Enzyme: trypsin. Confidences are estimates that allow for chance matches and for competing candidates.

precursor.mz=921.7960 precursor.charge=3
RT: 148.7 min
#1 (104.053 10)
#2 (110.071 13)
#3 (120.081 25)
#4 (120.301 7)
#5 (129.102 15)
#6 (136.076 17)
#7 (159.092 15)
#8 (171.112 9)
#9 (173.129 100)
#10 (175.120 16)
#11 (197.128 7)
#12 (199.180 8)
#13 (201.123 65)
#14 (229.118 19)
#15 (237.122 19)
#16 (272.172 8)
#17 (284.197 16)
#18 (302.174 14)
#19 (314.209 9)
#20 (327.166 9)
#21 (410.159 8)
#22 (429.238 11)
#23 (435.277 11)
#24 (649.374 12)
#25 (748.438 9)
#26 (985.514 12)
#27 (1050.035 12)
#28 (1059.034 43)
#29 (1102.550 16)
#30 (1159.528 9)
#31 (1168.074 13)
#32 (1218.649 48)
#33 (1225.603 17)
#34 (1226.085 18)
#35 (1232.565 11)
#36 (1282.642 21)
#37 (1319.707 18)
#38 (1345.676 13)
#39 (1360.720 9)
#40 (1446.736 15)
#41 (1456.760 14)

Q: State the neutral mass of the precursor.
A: 2762.366 Da [(m/z − 1.00728) × 3].

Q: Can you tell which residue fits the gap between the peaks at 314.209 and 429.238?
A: The gap comes to 115.029. The residue that fits is aspartate (D), residue mass 115.027.

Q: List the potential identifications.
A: SILDMSPFTVTDHTPMEIVVDIFR, 99%

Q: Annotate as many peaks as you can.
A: [(175.12, "y1"), (435.28, "y3"), (649.37, "y5"), (748.44, "y6"), (1218.65, "y10"), (1319.71, "y11"), (1456.76, "y12"), (1059.03, "y18 2+"), (1102.55, "y19 2+"), (1168.07, "y20 2+"), (1225.60, "y21 2+"), (201.12, "b2"), (314.21, "b3"), (429.24, "b4"), (1050.04, "y18-H2O 2+"), (173.13, "a2"), (229.12, "internal LD"), (302.17, "internal TVT"), (104.05, "imm. M"), (110.07, "imm. H"), (120.08, "imm. F")]

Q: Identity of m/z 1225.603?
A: m/z 1225.603: y21 2+, the last 21 residues (DMSPFTVTDHTPMEIVVDIFR), charge 2+.

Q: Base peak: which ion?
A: m/z 173.129 is assigned as a2, that is, the first 2 residues (SI), charge 1+, minus CO.

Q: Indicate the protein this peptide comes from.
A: H(+)/Cl(-) exchange transporter 3 (Clcn3, P51791), residues 753 to 776.